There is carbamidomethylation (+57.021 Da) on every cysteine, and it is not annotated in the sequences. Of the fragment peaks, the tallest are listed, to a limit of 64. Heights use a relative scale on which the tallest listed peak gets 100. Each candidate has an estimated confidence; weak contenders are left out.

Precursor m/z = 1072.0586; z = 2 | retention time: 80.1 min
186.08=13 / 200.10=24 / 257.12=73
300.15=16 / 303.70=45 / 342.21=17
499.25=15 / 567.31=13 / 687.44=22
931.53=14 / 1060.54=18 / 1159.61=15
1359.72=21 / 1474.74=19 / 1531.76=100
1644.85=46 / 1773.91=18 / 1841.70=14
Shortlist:
* AQGIEIGDSLVEEDKLDIAK (0.99)
Modified residues: none
Chemical formula: C92H155N23O35
Mass error: -1.4 ppm
Share of listed intensity explained: 80%
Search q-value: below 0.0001
From protein: Phosphoglycerate kinase (pgk, Q8DVV2)
Protein's organism: Streptococcus mutans
Residues the ladder does not order: A1-Q2, S9-L10, E13-D14, K15-K20
Fragment matches: {"y6": 687.44, "y8": 931.53, "y9": 1060.54, "y10": 1159.61, "y12": 1359.72, "y13": 1474.74, "y14": 1531.76, "y15": 1644.85, "y16": 1773.91, "b2": 200.10, "b3": 257.12, "b5": 499.25, "int(GIE)": 300.15}

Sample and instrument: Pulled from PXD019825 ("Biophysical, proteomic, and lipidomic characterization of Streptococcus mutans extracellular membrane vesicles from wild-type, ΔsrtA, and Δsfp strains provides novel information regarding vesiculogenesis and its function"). The biological material was derived from Streptococcus mutans serotype C. The proteins were cleaved with trypsin. The instrument used was Q Exactive HF.